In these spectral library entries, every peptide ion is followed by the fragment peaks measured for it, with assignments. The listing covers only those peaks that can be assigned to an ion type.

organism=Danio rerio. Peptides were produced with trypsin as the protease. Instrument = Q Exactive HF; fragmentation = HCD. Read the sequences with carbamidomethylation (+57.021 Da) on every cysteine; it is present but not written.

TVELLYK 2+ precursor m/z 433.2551
- 173.129,1.00 <a2+>
- 665.386,0.48 <y5+>
- 310.177,0.23 <y2+>
- 201.123,0.16 <b2+>
- 243.133,0.12 <internal EL>
- 147.112,0.10 <y1+>
- 647.372,0.10 <y5-H2O+>
- 423.256,0.10 <y3+>
- 764.452,0.08 <y6+>
- 356.215,0.07 <internal ELL>
- 536.340,0.07 <y4+>
Estimated probability: 0.99